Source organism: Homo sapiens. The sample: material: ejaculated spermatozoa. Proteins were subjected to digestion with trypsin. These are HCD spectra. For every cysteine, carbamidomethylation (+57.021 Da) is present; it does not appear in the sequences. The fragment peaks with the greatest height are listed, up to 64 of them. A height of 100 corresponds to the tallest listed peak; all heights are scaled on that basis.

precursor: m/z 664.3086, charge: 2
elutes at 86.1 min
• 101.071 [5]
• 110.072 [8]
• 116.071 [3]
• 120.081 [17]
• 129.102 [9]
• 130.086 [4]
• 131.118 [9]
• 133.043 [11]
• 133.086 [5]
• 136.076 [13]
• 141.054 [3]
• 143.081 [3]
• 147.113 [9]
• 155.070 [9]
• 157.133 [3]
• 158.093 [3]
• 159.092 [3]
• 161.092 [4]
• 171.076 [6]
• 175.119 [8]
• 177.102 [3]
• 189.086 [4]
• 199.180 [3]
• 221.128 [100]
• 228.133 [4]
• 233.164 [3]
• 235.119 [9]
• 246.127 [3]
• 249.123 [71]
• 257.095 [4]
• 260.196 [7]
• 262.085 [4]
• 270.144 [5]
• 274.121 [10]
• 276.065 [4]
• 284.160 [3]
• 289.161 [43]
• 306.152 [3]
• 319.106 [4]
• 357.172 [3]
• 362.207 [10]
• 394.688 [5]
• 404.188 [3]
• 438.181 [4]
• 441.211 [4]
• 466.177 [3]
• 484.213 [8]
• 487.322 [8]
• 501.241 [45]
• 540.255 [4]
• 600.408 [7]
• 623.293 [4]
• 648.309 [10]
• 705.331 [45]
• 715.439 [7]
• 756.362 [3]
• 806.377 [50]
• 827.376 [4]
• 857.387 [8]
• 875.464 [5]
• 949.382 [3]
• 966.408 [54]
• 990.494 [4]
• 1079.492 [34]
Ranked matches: {"TFLCTGFPDGGR": "99%"}
Modifications: only the fixed ones
Calculated mass: 1326.6027 Da
Explained intensity: 73%
Bonds covered: 9 of 11
From protein: Ovochymase-2 (OVCH2, Q7RTZ1)
Location: 222-233
Species: Homo sapiens
Order not shown by the fragments: T1-F2
What each peak is:
175.119  y1
289.161  y3
404.188  y4
501.241  y5
648.309  y6
705.331  y7
806.377  y8
966.408  y9
1079.492  y10
540.255  y10^2
249.123  b2
362.207  b3
827.376  b7
158.093  y1-NH3
484.213  y5-NH3
394.688  y8-H2O^2
949.382  y9-NH3
221.128  a2
246.127  LC-CO internal
262.085  CT internal
274.121  LC internal
319.106  CTG internal
466.177  CTGF internal
120.081  imm. F
133.043  imm. C(cam)